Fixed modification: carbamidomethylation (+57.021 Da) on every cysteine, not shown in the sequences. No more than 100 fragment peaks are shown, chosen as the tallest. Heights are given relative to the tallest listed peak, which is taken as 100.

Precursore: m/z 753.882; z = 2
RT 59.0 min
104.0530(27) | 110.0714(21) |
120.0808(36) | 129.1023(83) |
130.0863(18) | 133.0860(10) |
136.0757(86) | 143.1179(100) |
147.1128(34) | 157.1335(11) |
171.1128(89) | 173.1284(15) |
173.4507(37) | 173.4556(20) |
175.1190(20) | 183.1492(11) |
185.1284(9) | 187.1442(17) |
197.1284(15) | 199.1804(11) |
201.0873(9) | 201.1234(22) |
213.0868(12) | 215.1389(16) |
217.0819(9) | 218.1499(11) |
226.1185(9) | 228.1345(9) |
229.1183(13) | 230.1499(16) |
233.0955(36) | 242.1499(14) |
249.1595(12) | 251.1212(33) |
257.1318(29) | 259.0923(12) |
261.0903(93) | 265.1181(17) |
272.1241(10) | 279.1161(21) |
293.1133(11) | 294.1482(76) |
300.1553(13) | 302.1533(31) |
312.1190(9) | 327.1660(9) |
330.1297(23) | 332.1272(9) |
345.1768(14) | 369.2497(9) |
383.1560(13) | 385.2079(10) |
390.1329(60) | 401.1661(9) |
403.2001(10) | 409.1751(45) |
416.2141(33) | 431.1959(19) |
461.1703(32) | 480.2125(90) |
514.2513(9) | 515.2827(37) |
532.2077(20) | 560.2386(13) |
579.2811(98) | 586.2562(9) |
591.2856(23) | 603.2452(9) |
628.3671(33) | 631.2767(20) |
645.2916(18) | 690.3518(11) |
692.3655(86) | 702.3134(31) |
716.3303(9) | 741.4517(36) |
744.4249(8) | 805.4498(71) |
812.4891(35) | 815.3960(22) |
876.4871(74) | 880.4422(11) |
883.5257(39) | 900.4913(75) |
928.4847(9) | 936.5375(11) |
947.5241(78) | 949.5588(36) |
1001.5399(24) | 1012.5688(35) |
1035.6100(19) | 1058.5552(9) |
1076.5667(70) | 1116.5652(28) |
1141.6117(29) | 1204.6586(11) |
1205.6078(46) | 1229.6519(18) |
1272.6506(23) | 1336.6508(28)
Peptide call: AVMEEAALIVADM[+15.9949]K, 99%
PTMs: oxidation on M13; Formula: C64H111N15O22S2; Share of listed intensity explained: 68%; Protein match: Cbb3-type cytochrome c oxidase subunit CcoO (ccoO, A0AA86AN52); Protein positions: 181-194; Measured neutral mass: 1505.749 Da
Interpreted peaks:
143.1179	a2
579.2811	y5
261.0903	ME internal
480.2125	y4
171.1128	b2
692.3655	y6
129.1023	y1-H2O
947.5241	y9
294.1482	y2
876.4871	y8
805.4498	y7
1076.5667	y10
390.1329	MEE internal
1205.6078	y11
409.1751	y3
883.5257	y9-CH4SO
515.2827	y5-CH4SO
233.0955	ME-CO internal
741.4517	y7-CH4SO
812.4891	y8-CH4SO
1012.5688	y10-CH4SO
147.1128	y1
628.3671	y6-CH4SO
416.2141	y4-CH4SO
461.1703	MEEA internal
702.3134	b7
302.1533	b3
1141.6117	y11-CH4SO
1336.6508	y12
104.0530	imm. M
1272.6506	y12-CH4SO
330.1297	EEA internal
815.3960	b8
631.2767	b6
431.1959	b4
130.0863	y1-NH3
230.1499	y2-CH4SO
345.1768	y3-CH4SO
560.2386	b5
259.0923	EE internal
157.1335	AL-CO internal
403.2001	a4
272.1241	EAA internal
385.2079	EAAL internal
185.1284	AL internal
928.4847	b9
201.0873	EA internal
401.1661	EEAA internal
369.2497	AALI internal
312.1190	EEA-H2O internal
1058.5552	y10-H2O
Apparently also in the isolation window: MFLDTPLVASSGNR (2+), giving y1 175.1190, b2 279.1161, y6 591.2856, y7 690.3518, y9 900.4913, y10 1001.5399, y11 1116.5652, y12 1229.6519

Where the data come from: Organisms in this study: Sulfurospirillum multivorans and Sulfurospirillum cavolei NBRC 109482. Experimental condition: material: cells; extract: crude extract, short SDS gel cleanup. The digest was prepared with trypsin. Spectra were recorded on Orbitrap Fusion using HCD fragmentation.